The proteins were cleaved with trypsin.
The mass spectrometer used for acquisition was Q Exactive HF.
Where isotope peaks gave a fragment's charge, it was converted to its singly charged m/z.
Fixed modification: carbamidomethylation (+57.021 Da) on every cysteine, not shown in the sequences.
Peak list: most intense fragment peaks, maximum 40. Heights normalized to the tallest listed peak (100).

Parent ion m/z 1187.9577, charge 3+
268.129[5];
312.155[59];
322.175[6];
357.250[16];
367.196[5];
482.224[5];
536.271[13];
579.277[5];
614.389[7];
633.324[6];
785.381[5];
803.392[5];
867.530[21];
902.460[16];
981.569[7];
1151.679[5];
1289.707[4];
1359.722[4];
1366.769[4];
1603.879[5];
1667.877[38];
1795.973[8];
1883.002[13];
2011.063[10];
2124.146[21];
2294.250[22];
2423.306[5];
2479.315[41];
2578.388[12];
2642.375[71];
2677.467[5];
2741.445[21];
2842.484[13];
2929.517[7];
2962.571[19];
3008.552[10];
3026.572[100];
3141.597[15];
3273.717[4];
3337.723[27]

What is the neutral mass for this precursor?
3560.851 Da [(m/z − 1.00728) × 3].

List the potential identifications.
[Gln->pyro-Glu]-QLPVDPSTVYGQGILQSKPGM[Oxidation]GSAGLNPGVSGLPLK
Confidence in the match: 0.98
Alternatives: none found

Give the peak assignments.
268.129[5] [none];
312.155[59] [internal PVD];
322.175[6] [b3];
357.250[16] [y3];
367.196[5] [none];
482.224[5] [none];
536.271[13] [b5];
579.277[5] [none];
614.389[7] [y6];
633.324[6] [b6];
785.381[5] [none];
803.392[5] [b8-H2O];
867.530[21] [y9];
902.460[16] [b9-H2O];
981.569[7] [y10];
1151.679[5] [y12];
1289.707[4] [none];
1359.722[4] [none];
1366.769[4] [y15];
1603.879[5] [y18-CH4SO];
1667.877[38] [y18];
1795.973[8] [y19];
1883.002[13] [y20];
2011.063[10] [y21];
2124.146[21] [y22];
2294.250[22] [y24];
2423.306[5] [none];
2479.315[41] [y26];
2578.388[12] [y27-CH4SO];
2642.375[71] [y27];
2677.467[5] [y28-CH4SO];
2741.445[21] [y28];
2842.484[13] [y29];
2929.517[7] [y30];
2962.571[19] [none];
3008.552[10] [y31-H2O];
3026.572[100] [y31];
3141.597[15] [y32];
3273.717[4] [none];
3337.723[27] [y34]

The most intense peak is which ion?
Peak at m/z 3026.572, assigned y31: the last 31 residues (PSTVYGQGILQSKPGMGSAGLNPGVSGLPLK), charge 1+.

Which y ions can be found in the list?
y3, y6, y9, y10, y12, y15, y18, y19, y20, y21, y22, y24, y26, y27, y28, y29, y30, y31, y32 and y34.